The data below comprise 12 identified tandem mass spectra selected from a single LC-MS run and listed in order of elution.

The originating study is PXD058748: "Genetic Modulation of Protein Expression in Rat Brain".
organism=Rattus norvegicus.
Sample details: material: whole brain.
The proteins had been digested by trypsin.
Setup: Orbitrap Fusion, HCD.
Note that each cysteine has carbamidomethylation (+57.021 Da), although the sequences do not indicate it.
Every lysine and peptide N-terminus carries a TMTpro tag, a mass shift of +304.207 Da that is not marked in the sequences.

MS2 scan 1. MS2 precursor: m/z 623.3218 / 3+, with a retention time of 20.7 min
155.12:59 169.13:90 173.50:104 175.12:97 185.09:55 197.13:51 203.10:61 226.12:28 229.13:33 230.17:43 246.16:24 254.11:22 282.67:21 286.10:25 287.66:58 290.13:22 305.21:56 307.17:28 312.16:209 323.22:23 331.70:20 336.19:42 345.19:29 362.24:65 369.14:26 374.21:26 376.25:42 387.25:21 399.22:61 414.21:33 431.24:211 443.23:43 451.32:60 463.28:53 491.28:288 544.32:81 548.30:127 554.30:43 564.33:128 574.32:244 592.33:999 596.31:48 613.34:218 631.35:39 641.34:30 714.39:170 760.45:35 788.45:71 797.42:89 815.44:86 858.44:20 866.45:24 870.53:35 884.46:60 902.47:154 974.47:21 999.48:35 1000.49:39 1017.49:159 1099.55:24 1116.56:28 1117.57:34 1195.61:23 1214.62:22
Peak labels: y1 +R at 175.12; y2 +A at 246.16; y3 +Q at 374.21; y4 +G at 431.24; y5 +I at 544.32; y6 +S at 631.35; b1 +G at 362.24; b2 +E at 491.28; b3 +T at 592.33; b5 +PV at 788.45; y2-17 at 229.13; y4-17 at 414.21; y6-18 at 613.34; y6-18^2 at 307.17; y7-64 at 714.39; y8-64 at 815.44; y9-64 at 902.47; b3-18 at 574.32; a2 at 463.28; a3 at 564.33; a5 at 760.45; internal-PV-28 at 169.13; internal-PV at 197.13; whole tag at 305.21
Sequences that fit:
* GETPVNSTM[Oxidation]SIGQAR (almost certain)
Taxon: Rattus norvegicus | Residues whose order the peaks leave open: P4-V5, N6-M9

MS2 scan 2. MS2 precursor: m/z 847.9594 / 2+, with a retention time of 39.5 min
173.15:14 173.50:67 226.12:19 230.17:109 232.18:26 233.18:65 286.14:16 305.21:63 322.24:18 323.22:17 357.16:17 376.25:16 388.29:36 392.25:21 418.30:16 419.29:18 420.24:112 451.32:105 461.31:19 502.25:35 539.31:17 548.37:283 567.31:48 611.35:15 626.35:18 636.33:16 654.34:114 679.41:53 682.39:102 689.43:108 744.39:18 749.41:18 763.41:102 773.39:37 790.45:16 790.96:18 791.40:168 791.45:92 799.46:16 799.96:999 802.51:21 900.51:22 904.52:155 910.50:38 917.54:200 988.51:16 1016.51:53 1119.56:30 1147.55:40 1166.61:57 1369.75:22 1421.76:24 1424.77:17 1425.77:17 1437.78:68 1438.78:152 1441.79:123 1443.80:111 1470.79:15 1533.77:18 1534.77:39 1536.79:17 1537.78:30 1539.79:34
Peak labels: y1 +K at 451.32; y2 +P at 548.37; y3 +M at 679.41; y5 +PQ at 904.52; b1 +D at 420.24; b2 +F at 567.31; b3 +S at 654.34; b4 +H at 791.40; b6 +PQ at 1016.51; b7 +M at 1147.55; y4-17 at 790.45; b3-18 at 636.33; b4-18 at 773.39; a1 at 392.25; a2 at 539.31; a3 at 626.35; a4 at 763.41; a6 at 988.51; a7 at 1119.56; internal-PQM at 357.16; whole tag at 305.21
Sequences that fit:
* DFSHPQMPK (almost certain)
Taxon: Rattus norvegicus | Residues whose order the peaks leave open: P5-Q6

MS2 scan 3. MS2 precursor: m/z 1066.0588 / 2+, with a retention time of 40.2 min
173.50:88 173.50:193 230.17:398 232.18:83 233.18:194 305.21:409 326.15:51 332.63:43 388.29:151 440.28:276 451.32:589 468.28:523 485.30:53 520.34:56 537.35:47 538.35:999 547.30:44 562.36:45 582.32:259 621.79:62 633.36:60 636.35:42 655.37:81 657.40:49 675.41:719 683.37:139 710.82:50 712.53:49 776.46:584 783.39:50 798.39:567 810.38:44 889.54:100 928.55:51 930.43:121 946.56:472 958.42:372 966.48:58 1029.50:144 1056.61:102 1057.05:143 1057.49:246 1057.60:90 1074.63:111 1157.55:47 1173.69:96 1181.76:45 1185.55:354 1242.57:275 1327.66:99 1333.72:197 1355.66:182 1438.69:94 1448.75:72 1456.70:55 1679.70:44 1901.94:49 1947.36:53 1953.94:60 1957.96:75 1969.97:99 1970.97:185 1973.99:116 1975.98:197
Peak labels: y1 +K at 451.32; y2 +S at 538.35; y3 +H at 675.41; y4 +T at 776.46; y5 +L at 889.54; y6 +G at 946.56; y7 +Q at 1074.63; y8 +V at 1173.69; y9 +C at 1333.72; y10 +D at 1448.75; b1 +Y at 468.28; b2 +N at 582.32; b3 +T at 683.37; b4 +D at 798.39; b5 +C at 958.42; b6 +V at 1057.49; b7 +Q at 1185.55; b8 +G at 1242.57; b9 +L at 1355.66; b10 +T at 1456.70; y2-18 at 520.34; y3-18 at 657.40; y6-18 at 928.55; y7-18 at 1056.61; y7-17 at 1057.60; b10-18 at 1438.69; a1 at 440.28; a3 at 655.37; a5 at 930.43; a6 at 1029.50; a7 at 1157.55; a9 at 1327.66; parent-18^2 at 1057.05; internal-THS at 326.15; whole tag at 305.21
Sequences that fit:
* YNTDCVQGLTHSK (almost certain)
Taxon: Rattus norvegicus | Residues whose order the peaks leave open: none

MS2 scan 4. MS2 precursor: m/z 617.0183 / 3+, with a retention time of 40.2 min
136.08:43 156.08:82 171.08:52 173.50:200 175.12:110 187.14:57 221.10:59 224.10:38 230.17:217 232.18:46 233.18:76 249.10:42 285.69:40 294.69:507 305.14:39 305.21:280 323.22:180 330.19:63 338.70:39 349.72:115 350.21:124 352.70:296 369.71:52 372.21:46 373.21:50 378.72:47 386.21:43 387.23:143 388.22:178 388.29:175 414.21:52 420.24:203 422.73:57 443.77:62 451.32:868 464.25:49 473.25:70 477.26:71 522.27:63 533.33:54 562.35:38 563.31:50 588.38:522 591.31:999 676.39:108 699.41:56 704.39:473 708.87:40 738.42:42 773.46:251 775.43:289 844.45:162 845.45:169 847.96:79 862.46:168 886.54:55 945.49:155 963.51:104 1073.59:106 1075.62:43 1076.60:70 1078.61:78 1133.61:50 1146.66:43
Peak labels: y1 +K at 451.32; y2 +H at 588.38; y2^2 at 294.69; y4 +GQ at 773.46; y4^2 at 387.23; y5 +L at 886.54; y5^2 at 443.77; b1 +D at 420.24; b2 +G at 477.26; b3 +N at 591.31; b4 +L at 704.39; b5 +A at 775.43; b6 +S at 862.46; b7 +T at 963.51; b8 +L at 1076.60; b9 +G at 1133.61; y3-17 at 699.41; y3-17^2 at 350.21; y4-17^2 at 378.72; b6-18 at 844.45; b7-18 at 945.49; a3 at 563.31; a4 at 676.39; whole tag at 305.21; b6-18 iso1 at 845.45
Sequences that fit:
* DGNLASTLGQHK (almost certain)
Residues whose order the peaks leave open: none

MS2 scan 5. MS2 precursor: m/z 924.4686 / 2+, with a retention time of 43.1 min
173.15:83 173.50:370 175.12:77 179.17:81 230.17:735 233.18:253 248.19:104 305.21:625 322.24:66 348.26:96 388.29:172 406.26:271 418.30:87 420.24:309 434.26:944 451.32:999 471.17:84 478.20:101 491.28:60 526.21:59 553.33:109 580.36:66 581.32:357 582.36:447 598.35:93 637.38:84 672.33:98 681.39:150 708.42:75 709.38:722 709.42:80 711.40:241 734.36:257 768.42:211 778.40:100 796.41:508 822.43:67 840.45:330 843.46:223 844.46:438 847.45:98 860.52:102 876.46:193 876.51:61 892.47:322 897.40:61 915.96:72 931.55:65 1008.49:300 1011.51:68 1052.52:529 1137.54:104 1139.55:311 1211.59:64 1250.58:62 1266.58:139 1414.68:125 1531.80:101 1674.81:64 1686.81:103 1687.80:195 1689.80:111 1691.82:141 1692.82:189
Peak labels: y1 +K at 451.32; y2 +M at 582.36; y3 +E at 711.40; y4 +E at 840.45; y6 +PD at 1052.52; y7 +S at 1139.55; y9 +FQ at 1414.68; b1 +E at 434.26; b2 +F at 581.32; b3 +Q at 709.38; b4 +S at 796.41; b6 +PD at 1008.49; b7 +E at 1137.54; b8 +E at 1266.58; y4-18 at 822.43; y8-17 at 1250.58; b4-18 at 778.40; a1 at 406.26; a2 at 553.33; a3 at 681.39; a4 at 768.42; parent-17^2 at 915.96; internal-PDEE at 471.17; whole tag at 305.21
Sequences that fit:
* EFQSPDEEMK (almost certain)
Taxon: Rattus norvegicus | Residues whose order the peaks leave open: P5-D6

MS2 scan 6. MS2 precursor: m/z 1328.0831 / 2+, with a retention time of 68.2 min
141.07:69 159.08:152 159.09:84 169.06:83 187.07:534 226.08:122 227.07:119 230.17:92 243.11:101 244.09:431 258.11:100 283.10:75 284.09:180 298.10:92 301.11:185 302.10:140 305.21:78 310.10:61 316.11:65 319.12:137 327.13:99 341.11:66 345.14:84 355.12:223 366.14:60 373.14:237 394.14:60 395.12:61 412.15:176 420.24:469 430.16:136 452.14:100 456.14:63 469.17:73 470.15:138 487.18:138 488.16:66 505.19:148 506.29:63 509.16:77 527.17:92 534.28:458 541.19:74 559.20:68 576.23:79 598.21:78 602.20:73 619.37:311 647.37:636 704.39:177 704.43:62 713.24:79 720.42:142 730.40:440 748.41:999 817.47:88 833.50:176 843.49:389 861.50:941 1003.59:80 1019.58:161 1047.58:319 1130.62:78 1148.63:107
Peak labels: y3 +GEN at 319.12; y5 +GE at 505.19; y6 +A at 576.23; b1 +D at 420.24; b2 +N at 534.28; b3 +L at 647.37; b4 +T at 748.41; b5 +L at 861.50; b6 +W at 1047.58; b7 +T at 1148.63; y2-18 at 244.09; y3-18 at 301.11; y3-17 at 302.10; y4-18 at 430.16; y5-18 at 487.18; y5-17 at 488.16; y6-17 at 559.20; b4-18 at 730.40; b5-18 at 843.49; b7-18 at 1130.62; a2 at 506.29; a3 at 619.37; a4 at 720.42; a5 at 833.50; a6 at 1019.58; internal-EG-28 at 159.08; internal-EG-18 at 169.06; internal-EG at 187.07; internal-NQ at 243.11; internal-AGE at 258.11; internal-EGE-18 at 298.10; internal-EGE at 316.11; internal-EGDA at 373.14; immonium W at 159.09; whole tag at 305.21
Sequences that fit:
* DNLTLWTSENQGDEGDAGEGEN (highly likely)
Taxon: Rattus norvegicus | Residues whose order the peaks leave open: S8-D16, G18-E19, G20-N22

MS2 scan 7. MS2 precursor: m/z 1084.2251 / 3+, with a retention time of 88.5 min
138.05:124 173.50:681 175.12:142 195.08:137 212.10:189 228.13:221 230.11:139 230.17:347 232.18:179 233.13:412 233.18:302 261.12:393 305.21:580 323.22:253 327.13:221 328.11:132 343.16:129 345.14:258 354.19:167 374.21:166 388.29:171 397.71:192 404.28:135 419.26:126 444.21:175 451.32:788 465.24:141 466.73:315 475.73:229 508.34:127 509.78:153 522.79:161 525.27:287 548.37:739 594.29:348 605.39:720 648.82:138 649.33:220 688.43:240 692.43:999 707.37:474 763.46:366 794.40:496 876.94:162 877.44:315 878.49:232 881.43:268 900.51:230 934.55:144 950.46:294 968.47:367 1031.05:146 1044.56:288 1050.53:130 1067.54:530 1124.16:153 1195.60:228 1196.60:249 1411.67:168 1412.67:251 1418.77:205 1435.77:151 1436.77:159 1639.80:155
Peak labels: y1 +K at 451.32; y2 +P at 548.37; y3 +G at 605.39; y4 +S at 692.43; y5 +A at 763.46; y6 +D at 878.49; b1 +C at 465.24; b2 +E at 594.29; b3 +L at 707.37; b4 +S at 794.40; b5 +S at 881.43; b6 +S at 968.47; b7 +V at 1067.54; b8 +Q at 1195.60; b10 +TD at 1411.67; y11-64 at 1435.77; b6-18 at 950.46; internal-QT-18 at 212.10; internal-VQ at 228.13; internal-QT at 230.11; internal-PY-28 at 233.13; internal-PY at 261.12; internal-QTD-18 at 327.13; internal-DIN at 343.16; internal-QTD at 345.14; internal-LPY at 374.21; internal-VQTD at 444.21; whole tag at 305.21; b8 iso1 at 1196.60; b10 iso1 at 1412.67; y11-64 iso1 at 1436.77
Sequences that fit:
* CELSSSVQTDINLPYLTM[Oxidation]DASGPK (highly likely)
Residues whose order the peaks leave open: T9-D10, I11-M18

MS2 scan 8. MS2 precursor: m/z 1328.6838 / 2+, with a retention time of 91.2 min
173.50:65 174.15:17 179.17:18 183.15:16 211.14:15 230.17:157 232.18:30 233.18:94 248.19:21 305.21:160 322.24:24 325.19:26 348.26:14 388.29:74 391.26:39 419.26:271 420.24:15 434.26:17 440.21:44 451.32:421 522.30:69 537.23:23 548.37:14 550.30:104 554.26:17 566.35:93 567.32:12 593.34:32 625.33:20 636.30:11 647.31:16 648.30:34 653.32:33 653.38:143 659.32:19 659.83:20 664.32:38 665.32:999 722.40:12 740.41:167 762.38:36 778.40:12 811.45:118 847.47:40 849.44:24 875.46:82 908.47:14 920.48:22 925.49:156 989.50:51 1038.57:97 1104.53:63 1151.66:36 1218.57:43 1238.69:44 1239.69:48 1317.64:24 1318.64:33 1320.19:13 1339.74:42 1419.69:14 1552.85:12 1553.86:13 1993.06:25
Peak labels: y1 +K at 451.32; y2 +D at 566.35; y3 +S at 653.38; y4 +S at 740.41; y5 +A at 811.45; y6 +N at 925.49; y7 +L at 1038.57; y8 +L at 1151.66; y9 +S at 1238.69; y10 +T at 1339.74; y12 +NV at 1552.85; b1 +N at 419.26; b2 +M at 550.30; b3 +D at 665.32; b4 +P at 762.38; b5 +L at 875.46; b6 +N at 989.50; b7 +D at 1104.53; b8 +N at 1218.57; b9 +V at 1317.64; y4-18 at 722.40; y6-17 at 908.47; b3-18 at 647.31; b3-17 at 648.30; a1 at 391.26; a2 at 522.30; a5 at 847.47; parent-17^2 at 1320.19; internal-PL-28 at 183.15; internal-PL at 211.14; internal-PLN at 325.19; internal-DPLN at 440.21; internal-PLNDN at 554.26; internal-PLNDNV at 653.32; whole tag at 305.21; y9 iso1 at 1239.69; b9 iso1 at 1318.64; y12 iso1 at 1553.86
Sequences that fit:
* NMDPLNDNVTSLLNASSDK (almost certain)
Residues whose order the peaks leave open: none

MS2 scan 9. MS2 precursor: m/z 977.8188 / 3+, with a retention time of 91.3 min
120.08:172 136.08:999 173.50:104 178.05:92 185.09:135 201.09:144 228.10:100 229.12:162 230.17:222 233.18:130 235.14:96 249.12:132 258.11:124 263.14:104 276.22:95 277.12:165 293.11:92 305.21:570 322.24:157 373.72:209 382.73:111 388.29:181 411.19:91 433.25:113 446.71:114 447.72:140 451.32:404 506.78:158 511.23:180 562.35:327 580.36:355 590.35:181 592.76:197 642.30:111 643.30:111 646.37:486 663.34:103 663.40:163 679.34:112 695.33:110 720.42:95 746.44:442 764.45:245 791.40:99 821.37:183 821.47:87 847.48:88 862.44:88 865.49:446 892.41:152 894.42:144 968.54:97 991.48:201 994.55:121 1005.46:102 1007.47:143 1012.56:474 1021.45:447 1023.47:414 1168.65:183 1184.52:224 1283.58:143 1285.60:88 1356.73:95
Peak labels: y1 +K at 451.32; y2 +E at 580.36; b3 +WGD at 663.34; b5 +AG at 791.40; b6 +A at 862.44; b7 +E at 991.48; y2-18 at 562.35; internal-GAE at 258.11; immonium F at 120.08; immonium Y at 136.08; whole tag at 305.21
Sequences that fit:
* WGDAGAEYVMESTGIFTTMEK (highly likely)
Taxon: Rattus norvegicus | Residues whose order the peaks leave open: W1-D3, A4-G5, Y8-M19

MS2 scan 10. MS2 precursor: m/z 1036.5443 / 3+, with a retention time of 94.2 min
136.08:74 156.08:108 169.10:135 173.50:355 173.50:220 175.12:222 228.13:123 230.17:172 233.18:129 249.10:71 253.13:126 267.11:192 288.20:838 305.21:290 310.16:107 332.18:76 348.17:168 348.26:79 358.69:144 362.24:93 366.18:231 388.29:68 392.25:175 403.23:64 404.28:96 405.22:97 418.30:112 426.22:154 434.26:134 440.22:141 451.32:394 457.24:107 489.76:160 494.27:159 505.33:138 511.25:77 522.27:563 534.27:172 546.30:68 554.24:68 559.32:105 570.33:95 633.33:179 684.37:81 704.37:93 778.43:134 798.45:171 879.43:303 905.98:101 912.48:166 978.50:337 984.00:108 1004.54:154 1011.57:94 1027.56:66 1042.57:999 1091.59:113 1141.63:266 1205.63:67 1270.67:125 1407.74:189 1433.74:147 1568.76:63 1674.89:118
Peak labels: y1 +R at 175.12; y2 +I at 288.20; y3 +D at 403.23; y7 at 798.45; y9 +PF at 1042.57; y10 +V at 1141.63; y11 +E at 1270.67; y12 +H at 1407.74; y12^2 at 704.37; y15 +PAV at 1674.89; b1 +G at 362.24; b2 +C at 522.27; b5 +PPY at 879.43; b6 +V at 978.50; b7 +I at 1091.59; b8 +N at 1205.63; b10 +LD at 1433.74; b15^2 at 984.00; y6-17 at 684.37; a2 at 494.27; internal-PA at 169.10; internal-IN at 228.13; internal-HE-18 at 249.10; internal-HE at 267.11; internal-VHE-18 at 348.17; internal-VHE at 366.18; internal-PAVH at 405.22; internal-PPYV at 457.24; internal-PANID at 511.25; internal-PAVHE at 534.27; internal-PPYVI at 570.33; internal-PAVHEV at 633.33; immonium Y at 136.08; whole tag at 305.21
Sequences that fit:
* GCPPYVINLDPAVHEVPFPANIDIR (almost certain)
Taxon: Rattus norvegicus | Residues whose order the peaks leave open: P3-Y5, L9-D10, P11-V13, P17-F18, P19-I22

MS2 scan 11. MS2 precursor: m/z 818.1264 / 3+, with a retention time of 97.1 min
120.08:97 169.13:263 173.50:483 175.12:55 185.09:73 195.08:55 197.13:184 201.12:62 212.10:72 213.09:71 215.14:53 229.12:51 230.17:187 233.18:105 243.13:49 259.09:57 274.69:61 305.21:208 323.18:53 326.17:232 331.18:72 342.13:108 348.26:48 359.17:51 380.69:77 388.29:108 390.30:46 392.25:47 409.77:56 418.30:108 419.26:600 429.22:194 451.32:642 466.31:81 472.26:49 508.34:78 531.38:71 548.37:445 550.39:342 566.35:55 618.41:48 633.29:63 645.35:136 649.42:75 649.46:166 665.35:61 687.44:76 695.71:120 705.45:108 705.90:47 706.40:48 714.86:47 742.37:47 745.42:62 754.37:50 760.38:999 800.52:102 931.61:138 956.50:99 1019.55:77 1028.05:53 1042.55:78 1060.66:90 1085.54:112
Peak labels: y1 +K at 451.32; y2 +P at 548.37; y2^2 at 274.69; y3 +T at 649.42; b1 +L at 418.30; b2 +L at 531.38; b3 +S at 618.41; b4 +S at 705.45; b6 +IL at 931.61; b7 +E at 1060.66; b4-18 at 687.44; b5-18 at 800.52; a1 at 390.30; whole tag at 305.21
Sequences that fit:
* LLSSILEEQLDEETPK (almost certain)
Taxon: Rattus norvegicus | Residues whose order the peaks leave open: E8-E13

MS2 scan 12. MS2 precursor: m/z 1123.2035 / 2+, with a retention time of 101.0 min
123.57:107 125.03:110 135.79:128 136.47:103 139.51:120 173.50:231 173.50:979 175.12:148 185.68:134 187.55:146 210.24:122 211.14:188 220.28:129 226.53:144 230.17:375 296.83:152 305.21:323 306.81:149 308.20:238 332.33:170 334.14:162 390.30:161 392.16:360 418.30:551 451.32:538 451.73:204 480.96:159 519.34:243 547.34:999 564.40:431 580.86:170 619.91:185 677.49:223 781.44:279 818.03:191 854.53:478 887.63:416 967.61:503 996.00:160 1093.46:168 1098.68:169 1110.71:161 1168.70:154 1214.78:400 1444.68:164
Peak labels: y1 +K at 451.32; y2 +I at 564.40; y3 +L at 677.49; y5 +PL at 887.63; b1 +L at 418.30; b2 +E at 547.34; b5 +PPL at 854.53; b6 +I at 967.61; y8-64 at 1214.78; a1 at 390.30; a2 at 519.34; internal-PPL at 308.20; internal-PFM[Oxidation] at 392.16; whole tag at 305.21
Sequences that fit:
* LEPPLIPFM[Oxidation]PLLIK (highly likely)
Taxon: Rattus norvegicus | Residues whose order the peaks leave open: P3-L5, P7-M9, P10-L11